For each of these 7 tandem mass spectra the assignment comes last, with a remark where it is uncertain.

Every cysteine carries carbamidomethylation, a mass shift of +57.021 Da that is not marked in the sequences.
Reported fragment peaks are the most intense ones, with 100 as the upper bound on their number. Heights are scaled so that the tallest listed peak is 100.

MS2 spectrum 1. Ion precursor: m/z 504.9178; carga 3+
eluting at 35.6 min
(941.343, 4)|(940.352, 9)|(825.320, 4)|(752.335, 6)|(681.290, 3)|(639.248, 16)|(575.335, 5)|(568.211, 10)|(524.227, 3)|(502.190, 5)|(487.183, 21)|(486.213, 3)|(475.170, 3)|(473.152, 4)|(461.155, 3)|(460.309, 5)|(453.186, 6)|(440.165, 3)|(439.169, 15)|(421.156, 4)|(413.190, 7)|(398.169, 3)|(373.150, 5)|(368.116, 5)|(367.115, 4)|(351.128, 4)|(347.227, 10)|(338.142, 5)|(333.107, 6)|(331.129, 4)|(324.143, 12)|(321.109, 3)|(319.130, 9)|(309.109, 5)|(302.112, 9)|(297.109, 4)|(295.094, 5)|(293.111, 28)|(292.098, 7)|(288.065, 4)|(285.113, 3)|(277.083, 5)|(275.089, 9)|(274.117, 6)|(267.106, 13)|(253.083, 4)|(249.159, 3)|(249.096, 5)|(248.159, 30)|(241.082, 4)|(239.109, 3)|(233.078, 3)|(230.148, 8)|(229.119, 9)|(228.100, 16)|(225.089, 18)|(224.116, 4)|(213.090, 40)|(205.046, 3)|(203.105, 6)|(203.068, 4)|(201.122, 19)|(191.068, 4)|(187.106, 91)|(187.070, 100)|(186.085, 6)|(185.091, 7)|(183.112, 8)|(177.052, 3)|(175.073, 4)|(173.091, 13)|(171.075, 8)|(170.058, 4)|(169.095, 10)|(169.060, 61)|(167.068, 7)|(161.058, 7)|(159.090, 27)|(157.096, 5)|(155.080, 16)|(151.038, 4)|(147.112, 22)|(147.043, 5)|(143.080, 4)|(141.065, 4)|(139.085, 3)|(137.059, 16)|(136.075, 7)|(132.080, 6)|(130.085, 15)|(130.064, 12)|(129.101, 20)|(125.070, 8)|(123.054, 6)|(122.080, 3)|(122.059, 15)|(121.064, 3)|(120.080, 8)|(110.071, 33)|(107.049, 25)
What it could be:
- LDWHEAWDIVTK, almost certain
Modifications: none; Formula: C71H101N17O20; Explained intensity: 19%; Protein match: Glycogen phosphorylase (GPH1, P06738); Order not fixed by the main ion series: L1-D2, W3-E5
Peak identities: [(147.112, "y1"), (248.159, "y2"), (347.227, "y3"), (460.309, "y4"), (575.335, "y5"), (229.119, "b2"), (681.290, "b5"), (752.335, "b6"), (129.101, "y1-H2O"), (130.085, "y1-NH3"), (230.148, "y2-H2O"), (201.122, "a2"), (110.071, "immonium H"), (159.090, "immonium W")]

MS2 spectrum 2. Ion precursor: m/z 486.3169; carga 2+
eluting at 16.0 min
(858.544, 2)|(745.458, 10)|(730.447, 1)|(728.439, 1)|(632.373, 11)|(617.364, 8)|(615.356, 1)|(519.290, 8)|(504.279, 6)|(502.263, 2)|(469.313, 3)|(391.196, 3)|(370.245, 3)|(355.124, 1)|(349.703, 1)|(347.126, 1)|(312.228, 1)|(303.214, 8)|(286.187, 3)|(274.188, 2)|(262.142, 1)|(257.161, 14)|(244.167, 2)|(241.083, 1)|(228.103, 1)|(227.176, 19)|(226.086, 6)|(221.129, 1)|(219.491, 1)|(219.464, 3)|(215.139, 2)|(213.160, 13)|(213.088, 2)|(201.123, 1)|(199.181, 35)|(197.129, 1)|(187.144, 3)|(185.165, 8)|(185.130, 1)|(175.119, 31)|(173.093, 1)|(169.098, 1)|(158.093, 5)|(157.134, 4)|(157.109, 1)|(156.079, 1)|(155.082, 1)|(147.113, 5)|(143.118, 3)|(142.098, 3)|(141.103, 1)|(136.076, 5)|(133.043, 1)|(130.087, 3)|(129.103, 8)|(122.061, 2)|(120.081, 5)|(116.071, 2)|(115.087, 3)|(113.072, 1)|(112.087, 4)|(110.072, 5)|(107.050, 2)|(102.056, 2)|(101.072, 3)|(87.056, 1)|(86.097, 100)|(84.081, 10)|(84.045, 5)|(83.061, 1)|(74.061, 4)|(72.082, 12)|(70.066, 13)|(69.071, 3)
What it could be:
- ILIITDRK, almost certain
Modifications: none; Formula: C44H82N12O12; Explained intensity: 53%; Protein match: Glutamate synthase [NADH] (GLT1, Q12680); Order not fixed by the main ion series: T5-D6
Peak identities: [(147.113, "y1"), (303.214, "y2"), (519.290, "y4"), (632.373, "y5"), (745.458, "y6"), (858.544, "y7"), (227.176, "b2"), (129.103, "y1-H2O"), (130.087, "y1-NH3"), (286.187, "y2-NH3"), (502.263, "y4-NH3"), (728.439, "y6-NH3"), (199.181, "a2"), (187.144, "int(IT-CO)"), (197.129, "int(IT-H2O)"), (215.139, "int(IT)"), (74.061, "immonium T"), (84.081, "immonium K-NH3"), (86.097, "immonium L/I"), (112.087, "immonium R-NH3")]

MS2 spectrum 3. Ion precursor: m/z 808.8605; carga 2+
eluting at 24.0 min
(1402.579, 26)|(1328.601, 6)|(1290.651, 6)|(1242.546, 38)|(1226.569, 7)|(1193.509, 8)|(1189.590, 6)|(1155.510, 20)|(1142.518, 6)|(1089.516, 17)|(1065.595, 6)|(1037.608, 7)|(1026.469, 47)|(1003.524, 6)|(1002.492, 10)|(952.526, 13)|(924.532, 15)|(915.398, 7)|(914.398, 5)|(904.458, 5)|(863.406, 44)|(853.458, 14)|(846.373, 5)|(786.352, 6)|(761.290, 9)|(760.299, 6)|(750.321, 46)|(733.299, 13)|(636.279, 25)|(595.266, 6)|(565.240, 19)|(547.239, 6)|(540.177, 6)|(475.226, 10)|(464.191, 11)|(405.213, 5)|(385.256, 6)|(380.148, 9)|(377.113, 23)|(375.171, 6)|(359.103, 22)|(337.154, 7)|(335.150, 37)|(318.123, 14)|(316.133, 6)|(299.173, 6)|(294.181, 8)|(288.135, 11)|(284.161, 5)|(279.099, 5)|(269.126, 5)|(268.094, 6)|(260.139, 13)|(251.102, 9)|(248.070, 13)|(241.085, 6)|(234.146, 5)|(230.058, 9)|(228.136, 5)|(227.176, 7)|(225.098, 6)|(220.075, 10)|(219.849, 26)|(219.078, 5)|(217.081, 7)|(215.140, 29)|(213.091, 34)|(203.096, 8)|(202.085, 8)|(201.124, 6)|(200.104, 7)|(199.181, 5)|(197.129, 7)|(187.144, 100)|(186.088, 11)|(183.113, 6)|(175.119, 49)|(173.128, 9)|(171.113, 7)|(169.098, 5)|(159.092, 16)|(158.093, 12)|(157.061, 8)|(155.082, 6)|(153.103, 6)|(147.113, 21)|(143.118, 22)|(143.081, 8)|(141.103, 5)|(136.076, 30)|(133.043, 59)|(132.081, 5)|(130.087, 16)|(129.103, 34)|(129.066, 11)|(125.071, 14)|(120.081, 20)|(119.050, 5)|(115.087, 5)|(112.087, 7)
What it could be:
- TLCSEYLNATECR, almost certain
Modifications: only the fixed ones; Formula: C65H105N19O25S2; Explained intensity: 55%; Protein match: E3 ubiquitin-protein ligase UBR1 (UBR1, P19812); Order not fixed by the main ion series: T1-L2
Peak identities: [(175.119, "y1"), (335.150, "y2"), (464.191, "y3"), (565.240, "y4"), (636.279, "y5"), (750.321, "y6"), (863.406, "y7"), (1026.469, "y8"), (1155.510, "y9"), (1242.546, "y10"), (1402.579, "y11"), (215.140, "b2"), (375.171, "b3"), (158.093, "y1-NH3"), (318.123, "y2-NH3"), (733.299, "y6-NH3"), (846.373, "y7-NH3"), (197.129, "b2-H2O"), (187.144, "a2"), (186.088, "int(NA)"), (217.081, "int(SE)"), (220.075, "int(CS-CO)"), (228.136, "int(LN)"), (230.058, "int(CS-H2O)"), (248.070, "int(CS)"), (299.173, "int(LNA)"), (359.103, "int(CSE-H2O)"), (377.113, "int(CSE)"), (380.148, "int(SEY)"), (540.177, "int(CSEY)"), (112.087, "immonium R-NH3"), (133.043, "immonium C(cam)"), (136.076, "immonium Y")]

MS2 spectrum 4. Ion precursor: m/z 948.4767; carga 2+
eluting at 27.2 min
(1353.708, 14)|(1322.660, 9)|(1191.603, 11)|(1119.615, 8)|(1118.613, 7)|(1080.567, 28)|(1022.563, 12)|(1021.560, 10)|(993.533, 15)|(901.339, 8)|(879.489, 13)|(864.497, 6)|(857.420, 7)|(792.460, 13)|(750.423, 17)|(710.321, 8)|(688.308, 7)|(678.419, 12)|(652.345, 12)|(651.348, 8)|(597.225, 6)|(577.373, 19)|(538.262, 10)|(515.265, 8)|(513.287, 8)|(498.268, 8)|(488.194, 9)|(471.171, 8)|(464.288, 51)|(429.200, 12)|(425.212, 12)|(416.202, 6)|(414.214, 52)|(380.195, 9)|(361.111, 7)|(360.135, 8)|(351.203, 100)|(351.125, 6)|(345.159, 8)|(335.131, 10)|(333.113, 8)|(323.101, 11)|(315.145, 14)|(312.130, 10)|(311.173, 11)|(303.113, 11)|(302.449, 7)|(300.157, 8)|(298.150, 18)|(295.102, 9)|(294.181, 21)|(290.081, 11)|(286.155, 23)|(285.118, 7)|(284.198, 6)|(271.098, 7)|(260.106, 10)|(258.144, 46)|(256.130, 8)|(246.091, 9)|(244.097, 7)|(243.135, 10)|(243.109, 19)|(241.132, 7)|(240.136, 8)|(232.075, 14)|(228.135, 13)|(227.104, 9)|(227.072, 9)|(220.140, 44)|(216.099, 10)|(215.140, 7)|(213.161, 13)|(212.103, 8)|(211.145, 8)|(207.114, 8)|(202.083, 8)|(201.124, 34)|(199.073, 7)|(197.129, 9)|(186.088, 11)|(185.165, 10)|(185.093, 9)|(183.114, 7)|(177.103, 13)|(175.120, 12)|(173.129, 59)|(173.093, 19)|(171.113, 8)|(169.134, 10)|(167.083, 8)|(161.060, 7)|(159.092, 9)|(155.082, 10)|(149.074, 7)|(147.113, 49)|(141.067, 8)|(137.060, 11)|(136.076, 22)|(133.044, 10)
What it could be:
- SLGAGGMNQSNSNTLIGFK, highly likely
Modifications: none; Formula: C79H130N24O28S; Explained intensity: 42%; Protein match: DNA replication licensing factor MCM3 (MCM3, P24279); Order not fixed by the main ion series: S1-L2, A4-M7
Peak identities: [(147.113, "y1"), (294.181, "y2"), (351.203, "y3"), (464.288, "y4"), (577.373, "y5"), (678.419, "y6"), (792.460, "y7"), (879.489, "y8"), (993.533, "y9"), (1080.567, "y10"), (1322.660, "y12"), (201.124, "b2"), (258.144, "b3"), (688.308, "b8"), (1191.603, "y11-NH3"), (183.114, "b2-H2O"), (240.136, "b3-H2O"), (311.173, "b4-H2O"), (425.212, "b6-H2O"), (173.129, "a2"), (186.088, "int(GAG)"), (243.109, "int(GAGG)"), (246.091, "int(GGM)"), (284.198, "int(LIG)"), (303.113, "int(GMN)"), (360.135, "int(GGMN)")]

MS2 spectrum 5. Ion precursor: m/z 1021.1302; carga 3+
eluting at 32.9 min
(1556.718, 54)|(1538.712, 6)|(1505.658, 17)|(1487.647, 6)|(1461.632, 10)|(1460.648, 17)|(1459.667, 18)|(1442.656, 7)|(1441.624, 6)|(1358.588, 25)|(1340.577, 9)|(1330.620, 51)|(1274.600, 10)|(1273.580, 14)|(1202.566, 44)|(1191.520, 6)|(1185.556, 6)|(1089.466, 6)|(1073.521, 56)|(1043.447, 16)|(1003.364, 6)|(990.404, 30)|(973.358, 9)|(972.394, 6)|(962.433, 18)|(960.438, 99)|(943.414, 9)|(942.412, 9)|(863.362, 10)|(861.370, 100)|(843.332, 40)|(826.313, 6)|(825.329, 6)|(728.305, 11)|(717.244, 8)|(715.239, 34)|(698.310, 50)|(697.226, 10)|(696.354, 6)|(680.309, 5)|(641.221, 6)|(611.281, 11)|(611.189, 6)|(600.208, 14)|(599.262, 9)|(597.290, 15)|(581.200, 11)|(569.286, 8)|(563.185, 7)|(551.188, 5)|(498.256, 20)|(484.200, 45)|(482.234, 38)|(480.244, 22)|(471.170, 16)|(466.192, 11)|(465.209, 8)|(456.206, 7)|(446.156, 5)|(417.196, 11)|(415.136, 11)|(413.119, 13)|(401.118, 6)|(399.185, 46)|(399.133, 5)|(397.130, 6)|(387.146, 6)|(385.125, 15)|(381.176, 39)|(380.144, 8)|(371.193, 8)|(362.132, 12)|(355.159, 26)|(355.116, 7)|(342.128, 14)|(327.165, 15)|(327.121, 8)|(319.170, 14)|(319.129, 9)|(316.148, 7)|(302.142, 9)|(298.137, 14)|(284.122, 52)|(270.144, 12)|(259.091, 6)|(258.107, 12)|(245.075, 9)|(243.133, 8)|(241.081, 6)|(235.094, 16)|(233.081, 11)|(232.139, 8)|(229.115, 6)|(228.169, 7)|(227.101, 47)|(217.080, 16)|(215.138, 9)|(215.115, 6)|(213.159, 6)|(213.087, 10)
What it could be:
- ESVTVKPDEEEDFPEGAEIVYSEYSGR, almost certain
Modifications: none; Formula: C133H197N31O52; Explained intensity: 67%; Protein match: Urea amidolyase (DUR1,2, P32528); Order not fixed by the main ion series: E1-S2, V5-D12, G16-A17, G26-R27
Peak identities: [(232.139, "y2"), (319.170, "y3"), (482.234, "y4"), (611.281, "y5"), (698.310, "y6"), (861.370, "y7"), (960.438, "y8"), (1073.521, "y9"), (1202.566, "y10"), (1330.620, "y12"), (1459.667, "y13"), (1556.718, "y14"), (217.080, "b2"), (316.148, "b3"), (417.196, "b4"), (1358.588, "b12"), (1505.658, "b13"), (215.115, "y2-NH3"), (302.142, "y3-NH3"), (465.209, "y4-NH3"), (943.414, "y8-NH3"), (1538.712, "y14-H2O"), (298.137, "b3-H2O"), (399.185, "b4-H2O"), (498.256, "b5-H2O"), (1340.577, "b12-H2O"), (1487.647, "b13-H2O"), (213.087, "int(PD)"), (213.159, "int(IV)"), (215.138, "int(EI-CO)"), (227.101, "int(PE)"), (228.169, "int(VK)"), (241.081, "int(EE-H2O)"), (243.133, "int(EI)"), (245.075, "int(DE)"), (258.107, "int(EGA)"), (259.091, "int(EE)"), (284.122, "int(PEG)"), (342.128, "int(PDE)"), (355.159, "int(PEGA)"), (362.132, "int(YSE-H2O)"), (371.193, "int(GAEI)"), (380.144, "int(YSE)"), (471.170, "int(PDEE)"), (484.200, "int(PEGAE)"), (597.290, "int(PEGAEI)"), (600.208, "int(PDEEE)"), (715.239, "int(PDEEED)")]

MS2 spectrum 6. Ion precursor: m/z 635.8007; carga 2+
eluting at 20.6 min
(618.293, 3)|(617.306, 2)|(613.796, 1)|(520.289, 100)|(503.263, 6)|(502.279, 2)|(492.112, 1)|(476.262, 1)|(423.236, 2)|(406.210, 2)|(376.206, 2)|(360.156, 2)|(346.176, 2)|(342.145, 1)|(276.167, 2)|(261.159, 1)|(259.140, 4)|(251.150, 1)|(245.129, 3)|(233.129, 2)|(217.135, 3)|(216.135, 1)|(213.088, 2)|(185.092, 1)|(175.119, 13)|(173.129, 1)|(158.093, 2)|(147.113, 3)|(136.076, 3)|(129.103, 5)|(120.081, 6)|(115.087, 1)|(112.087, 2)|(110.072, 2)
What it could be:
- ATPYFDDNVTK, about even
Peak identities: [(147.113, "y1"), (129.103, "y1-H2O"), (120.081, "immonium F"), (136.076, "immonium Y")]

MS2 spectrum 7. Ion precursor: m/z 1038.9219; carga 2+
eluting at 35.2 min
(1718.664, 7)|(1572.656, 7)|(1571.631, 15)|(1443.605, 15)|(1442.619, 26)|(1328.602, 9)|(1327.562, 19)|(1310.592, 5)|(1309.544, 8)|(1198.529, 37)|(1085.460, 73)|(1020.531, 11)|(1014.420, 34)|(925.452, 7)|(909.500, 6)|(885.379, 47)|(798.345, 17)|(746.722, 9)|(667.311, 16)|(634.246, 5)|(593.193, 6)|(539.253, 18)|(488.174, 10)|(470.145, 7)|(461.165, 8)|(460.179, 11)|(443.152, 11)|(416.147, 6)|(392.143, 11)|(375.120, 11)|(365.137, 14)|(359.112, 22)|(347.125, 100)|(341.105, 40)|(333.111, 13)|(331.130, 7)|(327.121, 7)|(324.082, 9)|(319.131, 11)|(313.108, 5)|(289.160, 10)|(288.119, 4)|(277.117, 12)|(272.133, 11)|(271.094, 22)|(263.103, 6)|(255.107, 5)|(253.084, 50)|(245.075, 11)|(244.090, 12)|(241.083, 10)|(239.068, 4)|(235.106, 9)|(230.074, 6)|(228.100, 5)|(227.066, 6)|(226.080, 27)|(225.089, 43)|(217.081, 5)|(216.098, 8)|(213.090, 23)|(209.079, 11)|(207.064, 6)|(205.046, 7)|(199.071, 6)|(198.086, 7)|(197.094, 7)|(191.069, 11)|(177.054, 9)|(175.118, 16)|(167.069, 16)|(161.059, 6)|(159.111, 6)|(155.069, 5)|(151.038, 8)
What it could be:
- ENDFEDELAESMQSYNR, almost certain
Modifications: none; Formula: C85H125N23O36S; Explained intensity: 40%; Protein match: Quinidine resistance protein 2 (QDR2, P40474); Order not fixed by the main ion series: E1-N2, F4-E5, D6-E7, S14-Y15
Peak identities: [(175.118, "y1"), (289.160, "y2"), (539.253, "y4"), (667.311, "y5"), (798.345, "y6"), (885.379, "y7"), (1014.420, "y8"), (1085.460, "y9"), (1198.529, "y10"), (1442.619, "y12"), (244.090, "b2"), (359.112, "b3"), (272.133, "y2-NH3"), (226.080, "b2-H2O"), (227.066, "b2-NH3"), (341.105, "b3-H2O"), (488.174, "b4-H2O"), (216.098, "a2"), (288.119, "int(AES)"), (392.143, "int(DFE)")]

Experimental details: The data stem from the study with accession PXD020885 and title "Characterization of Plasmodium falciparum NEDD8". The specimen is from Saccharomyces cerevisiae. The study asks whether Plasmodium falciparum NEDD8 is a functional NEDD8 that conjugates to cullins. HA-tagged PfNEDD8 or yeast Rub1 was expressed in a Saccharomyces cerevisiae rub1 deletion strain, and anti-HA immunoprecipitates were analysed by mass spectrometry in three independent experiments. Immunoprecipitates from the wild type strain served as the negative control. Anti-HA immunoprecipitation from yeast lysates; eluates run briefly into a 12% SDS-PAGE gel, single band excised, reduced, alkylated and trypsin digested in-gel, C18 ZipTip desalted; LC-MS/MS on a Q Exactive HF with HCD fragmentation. Sample conditions: strain: BY4741; material: anti-HA immunoprecipitate of cell lysate; genotype: rub1 deletion expressing HA-tagged P. falciparum NEDD8; treatment: anti-HA immunoprecipitation; medium: YPD; extract: in-gel tryptic digest. Proteolysis was carried out with trypsin. How were the spectra acquired? On Q Exactive HF, using HCD.